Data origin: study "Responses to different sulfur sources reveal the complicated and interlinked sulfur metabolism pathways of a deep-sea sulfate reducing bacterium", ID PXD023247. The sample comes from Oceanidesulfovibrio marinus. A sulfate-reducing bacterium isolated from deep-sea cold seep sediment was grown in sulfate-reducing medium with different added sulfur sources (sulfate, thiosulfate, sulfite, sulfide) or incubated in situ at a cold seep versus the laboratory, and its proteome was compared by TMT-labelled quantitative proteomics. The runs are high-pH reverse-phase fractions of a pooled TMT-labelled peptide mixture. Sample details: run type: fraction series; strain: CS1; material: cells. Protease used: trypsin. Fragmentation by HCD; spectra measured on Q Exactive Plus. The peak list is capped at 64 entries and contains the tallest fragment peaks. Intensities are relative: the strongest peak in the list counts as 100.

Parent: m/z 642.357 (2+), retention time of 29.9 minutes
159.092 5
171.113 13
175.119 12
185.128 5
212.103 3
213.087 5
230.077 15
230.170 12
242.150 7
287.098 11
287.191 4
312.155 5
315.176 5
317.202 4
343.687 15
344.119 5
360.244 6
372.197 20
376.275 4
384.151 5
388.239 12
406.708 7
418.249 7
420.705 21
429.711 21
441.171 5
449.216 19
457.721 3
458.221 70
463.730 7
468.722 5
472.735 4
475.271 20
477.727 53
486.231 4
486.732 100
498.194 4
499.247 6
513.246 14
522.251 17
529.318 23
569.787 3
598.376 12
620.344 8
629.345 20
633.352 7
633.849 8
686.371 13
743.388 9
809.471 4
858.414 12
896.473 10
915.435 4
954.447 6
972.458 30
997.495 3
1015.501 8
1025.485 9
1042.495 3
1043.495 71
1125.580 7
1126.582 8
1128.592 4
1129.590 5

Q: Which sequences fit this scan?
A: [TMT6plex]-GTPLPNWNR
Conf.: fairly high
Alternatives: none

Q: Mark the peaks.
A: [(159.092, "W immonium"), (175.119, "y1"), (230.170, "tag ion"), (287.191, "b1"), (360.244, "a2"), (388.239, "b2"), (598.376, "b4"), (633.352, "precursor-H2O²⁺"), (633.849, "precursor-NH3²⁺"), (809.471, "b6"), (896.473, "y7")]

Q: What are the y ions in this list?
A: y1 and y7.

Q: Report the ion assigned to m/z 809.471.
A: m/z 809.471: b6, the first 6 residues (GTPLPN), charge 1+.